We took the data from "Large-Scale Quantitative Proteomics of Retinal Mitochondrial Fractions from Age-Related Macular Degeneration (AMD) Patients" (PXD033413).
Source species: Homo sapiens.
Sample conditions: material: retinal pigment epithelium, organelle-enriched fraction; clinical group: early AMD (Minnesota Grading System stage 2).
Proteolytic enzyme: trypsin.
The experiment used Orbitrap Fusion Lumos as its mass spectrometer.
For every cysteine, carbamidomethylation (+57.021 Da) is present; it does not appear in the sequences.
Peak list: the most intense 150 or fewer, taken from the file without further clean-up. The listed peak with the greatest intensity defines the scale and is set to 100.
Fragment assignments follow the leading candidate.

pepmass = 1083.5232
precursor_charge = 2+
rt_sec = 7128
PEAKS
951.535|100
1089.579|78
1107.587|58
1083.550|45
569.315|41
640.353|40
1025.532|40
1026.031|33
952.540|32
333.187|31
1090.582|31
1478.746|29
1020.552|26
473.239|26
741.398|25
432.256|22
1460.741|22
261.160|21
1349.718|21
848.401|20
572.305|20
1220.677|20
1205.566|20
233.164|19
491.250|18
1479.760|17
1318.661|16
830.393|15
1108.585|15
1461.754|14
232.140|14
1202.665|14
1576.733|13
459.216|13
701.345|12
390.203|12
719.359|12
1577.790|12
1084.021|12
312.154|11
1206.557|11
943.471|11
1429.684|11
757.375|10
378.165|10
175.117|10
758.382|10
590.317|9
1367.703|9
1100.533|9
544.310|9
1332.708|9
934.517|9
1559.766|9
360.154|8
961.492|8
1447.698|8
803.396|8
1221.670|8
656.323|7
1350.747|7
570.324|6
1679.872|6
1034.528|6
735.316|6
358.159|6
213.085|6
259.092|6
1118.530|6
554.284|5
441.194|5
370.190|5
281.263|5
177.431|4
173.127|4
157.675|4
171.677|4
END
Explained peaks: 175.12 = y1 +R; 232.14 = y2 +G; 333.19 = y3 +T; 432.26 = y4 +V; 569.32 = y5 +H; 640.35 = y6 +A; 741.40 = y7 +T; 951.54 = y9 +PL; 1118.53 = y10 +S[+79.9663]; 1205.57 = y11 +S; 1318.66 = y12 +L; 1447.70 = y13 +E; 1576.73 = y14 +E; 261.16 = b2 +LF; 390.20 = b3 +E; 491.25 = b4 +T; 590.32 = b5 +V; 719.36 = b6 +E; 848.40 = b7 +E; 961.49 = b8 +L; 934.52 = y9-17; 1020.55 = y10-98; 1100.53 = y10-18; 1107.59 = y11-98; 1220.68 = y12-98; 1349.72 = y13-98; 1429.68 = y13-18; 1478.75 = y14-98; 473.24 = b4-18; 572.31 = b5-18; 701.35 = b6-18; 830.39 = b7-18; 943.47 = b8-18; 233.16 = a2; 1034.53 = p-98^2+; 259.09 = int. EE; 358.16 = int. VEE; 360.15 = int. FET-18; 378.17 = int. FET; 952.54 = y9 M+1; 1108.59 = y11-98 M+1; 1221.67 = y12-98 M+1; 1479.76 = y14-98 M+1
Proposed sequence: LFETVEELSS[+79.9663]PLTAHVTGR
P(correct): 99%
PTMs: phosphorylation on S10
Elemental formula: C92H149N24O34P
Error: -4.0 ppm
Intensity explained: 64%
Bonds covered: 16 of 18
Source protein: Retinoid isomerohydrolase (RPE65, Q16518)
Measured neutral mass: 2165.032 Da